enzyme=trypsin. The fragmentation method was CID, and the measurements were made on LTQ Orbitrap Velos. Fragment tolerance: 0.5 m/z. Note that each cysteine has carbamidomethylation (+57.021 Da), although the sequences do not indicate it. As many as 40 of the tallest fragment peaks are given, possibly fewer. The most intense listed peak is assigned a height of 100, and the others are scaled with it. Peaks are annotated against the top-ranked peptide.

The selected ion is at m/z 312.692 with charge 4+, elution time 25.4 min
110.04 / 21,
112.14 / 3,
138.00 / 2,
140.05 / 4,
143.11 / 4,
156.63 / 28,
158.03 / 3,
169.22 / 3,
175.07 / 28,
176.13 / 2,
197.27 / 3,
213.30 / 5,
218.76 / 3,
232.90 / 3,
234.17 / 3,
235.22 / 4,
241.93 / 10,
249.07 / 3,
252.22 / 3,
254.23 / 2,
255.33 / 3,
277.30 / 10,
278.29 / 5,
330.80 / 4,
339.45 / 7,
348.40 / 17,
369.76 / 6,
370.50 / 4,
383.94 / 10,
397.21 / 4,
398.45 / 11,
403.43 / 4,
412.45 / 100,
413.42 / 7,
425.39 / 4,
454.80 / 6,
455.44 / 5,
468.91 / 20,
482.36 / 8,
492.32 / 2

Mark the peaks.
110.04 [immonium H], 156.63 [y2^2+], 175.07 [y1], 241.93 [y4^2+], 277.30 [y5^2+], 348.40 [b6^2+], 383.94 [b7^2+], 412.45 [b8^2+], 425.39 [y3], 482.36 [y4]

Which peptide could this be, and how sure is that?
RRPVVSAGLHR
Posterior probability: 0.99
Other candidates: -

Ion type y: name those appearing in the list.
y1, y2, y3, y4 and y5.

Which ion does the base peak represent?
Ion b8^2+ is the peak at m/z 412.45: the first 8 residues (RRPVVSAG), charge 2+.

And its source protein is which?
NADH dehydrogenase [ubiquinone] 1 subunit C2 (NDUFC2, A0A4X1UCN9), residues 52 to 62.